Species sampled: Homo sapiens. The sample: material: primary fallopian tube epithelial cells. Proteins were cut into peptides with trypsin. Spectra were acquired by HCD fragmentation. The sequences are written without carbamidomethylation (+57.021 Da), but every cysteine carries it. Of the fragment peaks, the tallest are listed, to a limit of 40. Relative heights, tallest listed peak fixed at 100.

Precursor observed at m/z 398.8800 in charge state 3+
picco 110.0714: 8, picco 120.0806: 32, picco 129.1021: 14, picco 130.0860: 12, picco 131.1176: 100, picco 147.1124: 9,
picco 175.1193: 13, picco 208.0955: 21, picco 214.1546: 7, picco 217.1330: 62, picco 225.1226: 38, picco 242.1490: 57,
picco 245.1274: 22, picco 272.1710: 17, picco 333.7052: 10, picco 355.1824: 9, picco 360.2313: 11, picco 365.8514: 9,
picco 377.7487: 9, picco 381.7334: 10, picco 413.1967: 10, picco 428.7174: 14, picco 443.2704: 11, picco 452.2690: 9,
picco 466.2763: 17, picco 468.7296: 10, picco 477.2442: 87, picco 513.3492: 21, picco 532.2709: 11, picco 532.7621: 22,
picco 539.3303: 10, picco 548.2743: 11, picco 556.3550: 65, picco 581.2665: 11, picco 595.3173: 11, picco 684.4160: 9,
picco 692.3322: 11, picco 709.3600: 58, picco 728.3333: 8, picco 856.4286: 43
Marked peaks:
120.0806,imm. F
129.1021,y1-H2O
130.0860,y1-NH3
147.1124,y1
214.1546,a2
217.1330,PF-CO internal
225.1226,b2-NH3
242.1490,b2
245.1274,PF internal
355.1824,y5(2+)
428.7174,y6(2+)
466.2763,y3
468.7296,y7-NH3(2+)
477.2442,y7(2+)
532.2709,y8-H2O(2+)
532.7621,y8-NH3(2+)
595.3173,y4
692.3322,y5-NH3
709.3600,y5
856.4286,y6
Likeliest peptide: LQPFNEYRK 0.99
Chemical formula: C55H83N15O15; Calculated monoisotopic mass: 1193.6193 Da; Precursor mass error: -0.9 ppm; Bond coverage: 6 of 8; Protein: Prostaglandin G/H synthase 1 (PTGS1, P23219); Measured neutral mass: 1193.618 Da; Stretches of unproven order: L1-Q2, Y7-R8